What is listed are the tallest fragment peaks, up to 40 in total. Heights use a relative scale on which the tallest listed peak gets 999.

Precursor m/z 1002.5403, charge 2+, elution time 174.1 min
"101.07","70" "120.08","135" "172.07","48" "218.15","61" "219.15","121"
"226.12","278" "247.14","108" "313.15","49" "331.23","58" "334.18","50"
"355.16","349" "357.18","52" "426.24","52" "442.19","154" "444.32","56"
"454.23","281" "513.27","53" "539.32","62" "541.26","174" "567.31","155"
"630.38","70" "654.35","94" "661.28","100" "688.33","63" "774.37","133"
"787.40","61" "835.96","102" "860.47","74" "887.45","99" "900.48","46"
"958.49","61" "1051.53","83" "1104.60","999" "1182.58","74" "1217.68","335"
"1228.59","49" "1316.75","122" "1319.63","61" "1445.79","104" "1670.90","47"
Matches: {"FVSPQEVLPFTEGEILAK": "99%"}
Modified residues: none | Molecular formula: C94H146N20O28 | Mass error: +2.2 ppm | Share of listed intensity explained: 80% | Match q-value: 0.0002 | Order taken from the database: F1-V2, P4-Q5, P9-F10, T11-E12, G13-E14, A17-K18
Peak labels: 218.15 -> y2, 331.23 -> y3, 444.32 -> y4, 630.38 -> y6, 860.47 -> y8, 1104.60 -> y10, 1217.68 -> y11, 1316.75 -> y12, 1445.79 -> y13, 1670.90 -> y15, 835.96 -> y15^2, 247.14 -> b2, 334.18 -> b3, 688.33 -> b6, 787.40 -> b7, 900.48 -> b8, 219.15 -> a2, 226.12 -> int. PQ, 313.15 -> int. SPQ, 355.16 -> int. PQE, 357.18 -> int. QEV, 442.19 -> int. SPQE, 454.23 -> int. PQEV, 567.31 -> int. PQEVL, 661.28 -> int. PFTEGE, 101.07 -> immonium Q, 120.08 -> immonium F

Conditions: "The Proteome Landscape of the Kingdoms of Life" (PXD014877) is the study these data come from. The sample: organism: Gallus gallus; fraction: high-pH fraction 7. The proteins had been digested by trypsin. The instrument in this experiment was Q Exactive; ions were fragmented by HCD.